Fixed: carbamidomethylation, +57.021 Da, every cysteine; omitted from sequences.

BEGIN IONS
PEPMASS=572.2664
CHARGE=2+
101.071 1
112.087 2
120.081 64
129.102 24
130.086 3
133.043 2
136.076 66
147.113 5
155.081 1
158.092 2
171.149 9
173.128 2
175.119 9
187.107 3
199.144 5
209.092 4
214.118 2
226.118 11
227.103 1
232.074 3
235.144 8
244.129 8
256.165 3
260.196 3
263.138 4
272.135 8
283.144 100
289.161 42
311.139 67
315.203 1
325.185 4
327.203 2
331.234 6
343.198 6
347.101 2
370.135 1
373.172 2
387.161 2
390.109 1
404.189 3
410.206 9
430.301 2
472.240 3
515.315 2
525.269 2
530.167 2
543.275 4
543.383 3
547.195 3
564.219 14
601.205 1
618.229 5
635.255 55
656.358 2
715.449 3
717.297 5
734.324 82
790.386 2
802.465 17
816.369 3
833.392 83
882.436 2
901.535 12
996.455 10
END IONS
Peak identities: 112.087 imm R-17; 120.081 imm F; 133.043 imm C(cam); 136.076 imm Y; 158.092 y1-17; 171.149 int(VV-28); 175.119 y1; 199.144 int(VV); 232.074 int(AC); 235.144 int(YV-28); 263.138 int(YV); 272.135 y2-17; 283.144 a2; 289.161 y2; 311.139 b2; 347.101 int(ACD); 387.161 y3-17; 390.109 int(CDN); 404.189 y3; 410.206 b3; 547.195 y4-17; 564.219 y4; 618.229 y5-17; 635.255 y5; 717.297 y6-17; 734.324 y6; 816.369 y7-17; 833.392 y7; 996.455 y8
Call: FYVVACDNR
Chance of being right: 99%
Mods: only the fixed ones
Chemical formula: C50H74N14O15S
Monoisotopic mass: 1142.5179 Da
Precursor mass error: +0.3 ppm
Intensity explained: 81%
Cleavages seen: 8 of 8
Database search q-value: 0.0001
Protein: Eosinophil cationic protein (RNASE3, P12724)
Protein positions: 133-141
Protein's organism: Homo sapiens

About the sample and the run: Sample species: Homo sapiens. The proteins underwent trypsin digestion. The mass spectrometer was Q Exactive. Charge deconvolution was applied to those fragments whose charge was readable.